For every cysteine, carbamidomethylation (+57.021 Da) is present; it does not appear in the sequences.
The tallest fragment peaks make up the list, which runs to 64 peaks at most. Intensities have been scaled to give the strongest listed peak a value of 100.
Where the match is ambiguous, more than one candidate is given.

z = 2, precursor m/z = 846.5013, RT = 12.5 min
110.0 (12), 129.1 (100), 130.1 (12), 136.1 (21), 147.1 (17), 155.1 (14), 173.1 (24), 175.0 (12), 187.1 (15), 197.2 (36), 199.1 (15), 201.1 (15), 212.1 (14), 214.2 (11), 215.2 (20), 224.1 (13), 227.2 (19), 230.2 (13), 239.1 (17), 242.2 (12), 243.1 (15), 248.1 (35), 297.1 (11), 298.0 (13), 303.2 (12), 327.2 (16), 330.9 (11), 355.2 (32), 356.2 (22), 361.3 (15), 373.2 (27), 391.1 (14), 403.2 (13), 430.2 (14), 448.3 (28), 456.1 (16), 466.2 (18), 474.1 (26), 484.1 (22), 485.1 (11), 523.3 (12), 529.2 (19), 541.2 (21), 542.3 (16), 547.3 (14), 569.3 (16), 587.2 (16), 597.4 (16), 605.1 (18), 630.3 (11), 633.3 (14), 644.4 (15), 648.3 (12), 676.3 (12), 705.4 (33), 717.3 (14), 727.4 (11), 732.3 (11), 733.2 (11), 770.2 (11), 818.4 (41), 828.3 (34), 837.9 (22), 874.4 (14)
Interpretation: KLIELNYLGTVSLTK (prob. 0.99)
Modified residues: none
Formula: C78H134N18O23
Calculated monoisotopic mass: 1690.9869 Da
Matched intensity: 42%
Bond coverage: 12 of 14
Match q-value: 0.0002
Annotation:
110.0 12 ?
129.1 100 y(1)-H2O
130.1 12 ?
136.1 21 immonium Y
147.1 17 y(1)
155.1 14 ?
173.1 24 ?
175.0 12 ?
187.1 15 ?
197.2 36 ?
199.1 15 ?
201.1 15 ?
212.1 14 ?
214.2 11 a(2)
215.2 20 ?
224.1 13 b(2)-H2O
227.2 19 ?
230.2 13 ?
239.1 17 ?
242.2 12 b(2)
243.1 15 ?
248.1 35 y(2)
297.1 11 ?
298.0 13 ?
303.2 12 ?
327.2 16 a(3)
330.9 11 ?
355.2 32 b(3)
356.2 22 ?
361.3 15 y(3)
373.2 27 ?
391.1 14 ?
403.2 13 ?
430.2 14 y(4)-H2O
448.3 28 y(4)
456.1 16 ?
466.2 18 b(4)-H2O
474.1 26 ?
484.1 22 b(4)
485.1 11 ?
523.3 12 ?
529.2 19 ?
541.2 21 ?
542.3 16 ?
547.3 14 y(5)
569.3 16 a(5)
587.2 16 ?
597.4 16 b(5)
605.1 18 ?
630.3 11 ?
633.3 14 ?
644.4 15 ?
648.3 12 y(6)
676.3 12 ?
705.4 33 y(7)
717.3 14 ?
727.4 11 ?
732.3 11 ?
733.2 11 ?
770.2 11 ?
818.4 41 y(8)
828.3 34 ?
837.9 22 ?
874.4 14 b(7)

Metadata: Proteolysis was carried out with trypsin. These spectra were measured on Orbitrap Fusion Lumos. Expect fragment mass errors of up to 0.5 m/z.